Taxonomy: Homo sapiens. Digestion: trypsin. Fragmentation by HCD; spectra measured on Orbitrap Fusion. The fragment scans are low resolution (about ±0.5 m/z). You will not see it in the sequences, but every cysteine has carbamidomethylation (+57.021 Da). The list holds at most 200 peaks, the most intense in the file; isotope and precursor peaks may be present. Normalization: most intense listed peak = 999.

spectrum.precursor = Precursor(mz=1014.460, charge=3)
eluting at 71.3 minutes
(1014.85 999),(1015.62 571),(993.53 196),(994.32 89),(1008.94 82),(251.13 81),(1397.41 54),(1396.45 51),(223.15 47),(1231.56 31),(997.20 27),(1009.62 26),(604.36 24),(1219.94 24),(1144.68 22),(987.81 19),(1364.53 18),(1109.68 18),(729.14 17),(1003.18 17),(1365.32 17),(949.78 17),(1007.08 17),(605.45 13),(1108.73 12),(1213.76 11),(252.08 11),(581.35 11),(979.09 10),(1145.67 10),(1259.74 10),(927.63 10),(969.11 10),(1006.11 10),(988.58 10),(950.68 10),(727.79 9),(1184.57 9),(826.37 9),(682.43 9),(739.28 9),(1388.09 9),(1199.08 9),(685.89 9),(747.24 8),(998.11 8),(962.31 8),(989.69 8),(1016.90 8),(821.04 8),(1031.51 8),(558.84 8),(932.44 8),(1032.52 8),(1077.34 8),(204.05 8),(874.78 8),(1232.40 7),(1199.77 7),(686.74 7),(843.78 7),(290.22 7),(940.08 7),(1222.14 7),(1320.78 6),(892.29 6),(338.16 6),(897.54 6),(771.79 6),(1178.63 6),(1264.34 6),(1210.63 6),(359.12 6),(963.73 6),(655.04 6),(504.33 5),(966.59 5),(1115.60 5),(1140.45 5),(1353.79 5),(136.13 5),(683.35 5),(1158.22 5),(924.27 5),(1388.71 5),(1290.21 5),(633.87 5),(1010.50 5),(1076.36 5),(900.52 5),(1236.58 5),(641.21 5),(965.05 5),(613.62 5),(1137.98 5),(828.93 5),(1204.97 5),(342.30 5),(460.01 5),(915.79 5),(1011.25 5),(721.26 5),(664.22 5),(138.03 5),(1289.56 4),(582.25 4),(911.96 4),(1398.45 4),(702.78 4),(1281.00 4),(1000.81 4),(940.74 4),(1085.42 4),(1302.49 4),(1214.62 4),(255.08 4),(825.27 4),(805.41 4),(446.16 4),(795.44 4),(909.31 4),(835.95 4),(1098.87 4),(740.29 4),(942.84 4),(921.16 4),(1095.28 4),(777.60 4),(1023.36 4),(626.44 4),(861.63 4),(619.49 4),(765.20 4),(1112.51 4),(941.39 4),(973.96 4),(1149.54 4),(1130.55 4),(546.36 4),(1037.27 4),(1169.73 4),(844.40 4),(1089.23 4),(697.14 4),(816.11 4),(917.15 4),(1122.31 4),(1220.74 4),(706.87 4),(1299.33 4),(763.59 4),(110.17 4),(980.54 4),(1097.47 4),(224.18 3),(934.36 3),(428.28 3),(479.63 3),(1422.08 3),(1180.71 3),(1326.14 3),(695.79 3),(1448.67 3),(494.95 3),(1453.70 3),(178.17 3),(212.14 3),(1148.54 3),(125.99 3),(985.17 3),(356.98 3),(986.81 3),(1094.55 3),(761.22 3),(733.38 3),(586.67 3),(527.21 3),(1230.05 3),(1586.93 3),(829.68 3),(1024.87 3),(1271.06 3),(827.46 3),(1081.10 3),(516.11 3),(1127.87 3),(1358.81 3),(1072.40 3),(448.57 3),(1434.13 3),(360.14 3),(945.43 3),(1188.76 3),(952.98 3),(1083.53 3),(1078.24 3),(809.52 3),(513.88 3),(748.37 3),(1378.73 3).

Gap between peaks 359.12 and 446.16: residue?
A difference of 87.04 is observed; it matches serine (S), residue mass 87.03.

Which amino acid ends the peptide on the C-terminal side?
Arginine, written R.

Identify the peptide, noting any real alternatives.
HLSQDTGSPSGM(ox)RPWEDLPSQDTGSPSR - high

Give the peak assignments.
223.15 [a2]; 251.13 [b2]; 338.16 [b3]; 359.12 [y3]; 446.16 [y4]; 581.35 [b5]; 582.25 [b5 13C]; 604.36 [y6]; 682.43 [b6]; 683.35 [b6 13C]; 826.37 [b8]; 827.46 [b8 13C]; 949.78 [b17^2+]; 987.81 [y17^2+]; 993.53 [b10-NH3]; 997.20 [b18-H2O^2+]; 1008.94 [parent-H2O^3+]; 1031.51 [y10]; 1144.68 [y11]; 1145.67 [y11 13C]; 1219.94 [b22^2+]; 1259.74 [y12]; 1388.71 [y13]; 1396.45 [y26^2+]

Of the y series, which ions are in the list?
y3, y4, y6, y10, y11, y12, y13, y17 and y26.

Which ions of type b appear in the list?
b2, b3, b5, b6, b8, b17 and b22.

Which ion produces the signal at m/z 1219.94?
Peak m/z 1219.94 -> b22^2+: the first 22 residues (HLSQDTGSPSGMRPWEDLPSQD), charge 2+.

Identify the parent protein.
Coagulation factor V (F5, P12259), residues 893 to 920.